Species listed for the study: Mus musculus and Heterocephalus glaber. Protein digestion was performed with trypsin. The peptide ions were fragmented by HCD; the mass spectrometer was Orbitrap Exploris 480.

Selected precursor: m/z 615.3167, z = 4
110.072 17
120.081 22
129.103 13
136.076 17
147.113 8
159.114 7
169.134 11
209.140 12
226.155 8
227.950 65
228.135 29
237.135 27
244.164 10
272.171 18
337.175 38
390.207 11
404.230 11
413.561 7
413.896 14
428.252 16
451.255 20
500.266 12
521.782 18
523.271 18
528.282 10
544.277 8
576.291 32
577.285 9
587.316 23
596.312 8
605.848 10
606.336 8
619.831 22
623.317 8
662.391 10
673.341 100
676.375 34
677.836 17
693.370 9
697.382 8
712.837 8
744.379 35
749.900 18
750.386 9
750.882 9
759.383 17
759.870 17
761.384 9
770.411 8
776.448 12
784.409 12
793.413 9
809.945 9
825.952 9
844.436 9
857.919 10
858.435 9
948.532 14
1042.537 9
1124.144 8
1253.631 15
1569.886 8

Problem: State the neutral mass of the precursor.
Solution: 2457.238 Da, found by subtracting 1.00728 from the m/z and multiplying the difference by 4.

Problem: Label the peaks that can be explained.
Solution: y3 +NTR = 390.207, y4 +W = 576.291, y5 +P = 673.341, y5++ = 337.175, y6 +A = 744.379, b2 +HV = 237.135, b9 = 1042.537, b9++ = 521.782, b11++ +PV = 619.831, b11+++ = 413.561, b12++ +L = 676.375, b12+++ = 451.255, b13++ +M(ox) = 749.900, b13+++ = 500.266, b14++ +S = 793.413, b15++ +E = 857.919, b14-H2O++ = 784.409, a2 = 209.140, internal-NL = 228.135, internal-PVLM(ox)S = 544.277, imm(H) = 110.072

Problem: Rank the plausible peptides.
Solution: HVKSEPNLHPVLM(ox)SEAPWNTR (99%)

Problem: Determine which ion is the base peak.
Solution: The peak at m/z 673.341 is y5: the last 5 residues (PWNTR), charge 1+.